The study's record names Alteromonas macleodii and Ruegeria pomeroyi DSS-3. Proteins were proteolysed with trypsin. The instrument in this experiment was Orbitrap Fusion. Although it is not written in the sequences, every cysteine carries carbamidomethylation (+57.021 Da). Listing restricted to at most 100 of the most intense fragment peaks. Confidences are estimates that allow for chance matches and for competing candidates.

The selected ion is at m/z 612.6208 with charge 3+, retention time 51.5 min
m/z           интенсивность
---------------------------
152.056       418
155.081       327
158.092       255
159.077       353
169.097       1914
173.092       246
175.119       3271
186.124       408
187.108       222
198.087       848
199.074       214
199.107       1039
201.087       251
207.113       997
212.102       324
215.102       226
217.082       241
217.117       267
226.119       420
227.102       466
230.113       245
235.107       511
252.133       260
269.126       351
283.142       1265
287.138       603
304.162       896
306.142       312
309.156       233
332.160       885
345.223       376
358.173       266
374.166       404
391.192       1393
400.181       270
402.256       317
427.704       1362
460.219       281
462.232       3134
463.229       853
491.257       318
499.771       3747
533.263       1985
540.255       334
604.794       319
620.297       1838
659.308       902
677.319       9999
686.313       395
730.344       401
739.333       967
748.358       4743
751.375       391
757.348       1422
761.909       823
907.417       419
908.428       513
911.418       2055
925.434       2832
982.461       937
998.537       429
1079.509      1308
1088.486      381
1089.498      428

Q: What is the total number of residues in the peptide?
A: The peptide has 20 residues.

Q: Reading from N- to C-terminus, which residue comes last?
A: Arginine, symbol R.

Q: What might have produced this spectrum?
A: SSGPATQGAPAYAGSAASER, 0.99

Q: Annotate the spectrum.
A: 155.081 [internal-GP]; 158.092 [y1-NH3]; 159.077 [internal-SA]; 169.097 [internal-PA]; 173.092 [internal-AT]; 175.119 [y1]; 207.113 [internal-AY-CO]; 212.102 [internal-TQ-H2O]; 217.082 [internal-SE]; 226.119 [internal-GPA]; 230.113 [internal-TQ]; 235.107 [internal-AY]; 287.138 [y2-NH3]; 304.162 [y2]; 306.142 [internal-AYA]; 332.160 [internal-PAY]; 358.173 [internal-ATQG]; 374.166 [y3-NH3]; 391.192 [y3]; 400.181 [b5]; 460.219 [internal-PAYAG]; 462.232 [y4]; 533.263 [y5]; 540.255 [y11++]; 620.297 [y6]; 659.308 [y7-H2O]; 677.319 [y7]; 686.313 [b8]; 730.344 [y8-H2O]; 739.333 [b9-H2O]; 748.358 [y8]; 757.348 [b9]; 907.417 [b11-H2O]; 908.428 [b11-NH3]; 911.418 [y9]; 925.434 [b11]; 982.461 [y10]; 1079.509 [y11]; 1088.486 [b12]; 1089.498 [b12 isotope]

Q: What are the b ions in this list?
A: b5, b8, b9, b11 and b12.

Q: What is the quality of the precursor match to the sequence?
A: m/z calculated: 612.6221. Resulting error: -2.2 ppm.